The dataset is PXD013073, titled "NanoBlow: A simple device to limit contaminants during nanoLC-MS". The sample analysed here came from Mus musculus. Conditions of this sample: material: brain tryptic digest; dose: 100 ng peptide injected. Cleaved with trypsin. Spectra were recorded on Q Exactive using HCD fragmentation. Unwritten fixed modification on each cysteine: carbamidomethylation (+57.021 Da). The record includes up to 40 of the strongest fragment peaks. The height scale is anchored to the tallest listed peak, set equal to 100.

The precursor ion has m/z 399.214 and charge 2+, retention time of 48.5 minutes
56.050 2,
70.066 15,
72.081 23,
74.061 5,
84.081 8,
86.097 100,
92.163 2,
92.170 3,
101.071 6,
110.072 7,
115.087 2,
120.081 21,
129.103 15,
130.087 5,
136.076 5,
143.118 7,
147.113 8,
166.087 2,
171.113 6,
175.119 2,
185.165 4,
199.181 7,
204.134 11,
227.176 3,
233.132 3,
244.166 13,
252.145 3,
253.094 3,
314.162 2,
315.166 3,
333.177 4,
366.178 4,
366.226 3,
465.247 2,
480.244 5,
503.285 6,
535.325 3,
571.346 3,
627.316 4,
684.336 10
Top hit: LGFFEGK (prob. 99%)
Modified residues: none
Elemental formula: C39H56N8O10
Theoretical neutral mass: 796.4119 Da
Intensity explained: 62%
Measured neutral mass: 796.413 Da
Order taken from the database: none
Matched peaks:
m/z 147.113: y1
m/z 204.134: y2
m/z 333.177: y3
m/z 480.244: y4
m/z 627.316: y5
m/z 314.162: y5++
m/z 684.336: y6
m/z 171.113: b2
m/z 465.247: b4
m/z 129.103: y1-H2O
m/z 130.087: y1-NH3
m/z 315.166: y3-H2O
m/z 143.118: a2
m/z 84.081: imm K-NH3
m/z 86.097: imm L/I
m/z 120.081: imm F